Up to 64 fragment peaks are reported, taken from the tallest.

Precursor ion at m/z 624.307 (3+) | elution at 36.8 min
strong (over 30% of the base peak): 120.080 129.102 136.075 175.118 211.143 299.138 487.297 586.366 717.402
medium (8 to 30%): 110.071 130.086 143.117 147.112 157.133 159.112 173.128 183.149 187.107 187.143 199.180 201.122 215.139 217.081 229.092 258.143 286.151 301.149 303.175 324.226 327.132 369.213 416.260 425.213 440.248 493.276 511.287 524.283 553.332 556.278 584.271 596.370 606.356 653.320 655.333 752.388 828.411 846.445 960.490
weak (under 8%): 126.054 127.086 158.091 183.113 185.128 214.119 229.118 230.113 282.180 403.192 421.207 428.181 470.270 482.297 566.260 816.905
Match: YYTGVVNNNEMVALQR
Conf.: 99%
Formula: C81H127N23O26S
Monoisotopic mass: 1869.9043 Da
Intensity explained: 52%
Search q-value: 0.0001
Protein: Helicase-like transcription factor (HLTF, Q14527)
Location: 72-87
Taxon: Homo sapiens
Annotated peaks:
- immonium Y, 136.075
- int(AL-CO), 157.133
- y1-NH3, 158.091
- y1, 175.118
- int(AL), 185.128
- int(VN), 214.119
- int(NN), 229.092
- int(TGV), 258.143
- y2-NH3, 286.151
- a2, 299.138
- y2, 303.175
- b2, 327.132
- y3, 416.260
- int(YTGV), 421.207
- b3, 428.181
- y4-NH3, 470.270
- y4, 487.297
- a5, 556.278
- b5-H2O, 566.260
- b5, 584.271
- y5, 586.366
- y6, 717.402
- y7, 846.445
- y8, 960.490
Looks chimeric with: LPPPPDIKKEISEGDEVEVYSR (4+), giving b2 211.143, y3 425.213, y4 524.283, y5 653.320, y6 752.388

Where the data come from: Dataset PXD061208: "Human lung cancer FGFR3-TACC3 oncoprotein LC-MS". The analysed material came from Homo sapiens. The proteins underwent trypsin digestion. Fragment spectra were generated by HCD and measured on Orbitrap Exploris 480.